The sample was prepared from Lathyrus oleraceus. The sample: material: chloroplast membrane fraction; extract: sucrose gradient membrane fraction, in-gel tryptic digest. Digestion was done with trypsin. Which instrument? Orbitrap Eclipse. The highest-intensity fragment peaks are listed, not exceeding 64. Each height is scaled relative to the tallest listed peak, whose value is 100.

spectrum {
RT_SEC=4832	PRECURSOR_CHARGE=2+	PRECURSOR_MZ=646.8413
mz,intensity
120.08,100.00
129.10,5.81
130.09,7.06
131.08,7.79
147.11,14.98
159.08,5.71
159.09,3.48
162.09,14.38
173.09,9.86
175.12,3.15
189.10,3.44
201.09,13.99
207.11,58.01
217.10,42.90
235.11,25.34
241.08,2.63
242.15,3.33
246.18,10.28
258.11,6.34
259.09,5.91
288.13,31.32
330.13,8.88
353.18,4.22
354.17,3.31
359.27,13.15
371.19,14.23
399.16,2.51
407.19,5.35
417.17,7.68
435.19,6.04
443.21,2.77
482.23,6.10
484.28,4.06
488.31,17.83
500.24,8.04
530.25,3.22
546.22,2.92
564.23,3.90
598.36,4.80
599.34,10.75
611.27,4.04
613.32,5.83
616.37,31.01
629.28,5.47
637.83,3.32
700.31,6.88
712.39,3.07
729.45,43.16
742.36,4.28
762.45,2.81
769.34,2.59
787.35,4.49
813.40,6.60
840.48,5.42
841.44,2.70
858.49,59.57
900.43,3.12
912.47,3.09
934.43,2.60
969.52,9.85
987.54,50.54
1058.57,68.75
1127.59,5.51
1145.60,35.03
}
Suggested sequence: FSAEEIQELVK, probability 0.99
PTMs: none
Formula: C58H93N13O20
Theoretical neutral mass: 1291.6660 Da
Observed mass: 1291.668 Da
Order not fixed by the main ion series: none
Assigned peaks:
147.11  y1
246.18  y2
359.27  y3
488.31  y4
616.37  y5
729.45  y6
858.49  y7
987.54  y8
1058.57  y9
1145.60  y10
235.11  b2
435.19  b4
564.23  b5
129.10  y1-H2O
130.09  y1-NH3
598.36  y5-H2O
599.34  y5-NH3
840.48  y7-H2O
969.52  y8-H2O
1127.59  y10-H2O
217.10  b2-H2O
288.13  b3-H2O
546.22  b5-H2O
207.11  a2
407.19  a4
637.83  precursor-H2O^2
131.08  int(SA-CO)
159.08  int(SA)
173.09  int(AE-CO)
201.09  int(AE)
241.08  int(EE-H2O)
242.15  int(IQ)
258.11  int(QE)
259.09  int(EE)
330.13  int(AEE)
353.18  int(EIQ-H2O)
371.19  int(EIQ)
443.21  int(AEEI)
484.28  int(IQEL)
500.24  int(EEIQ)
120.08  imm. F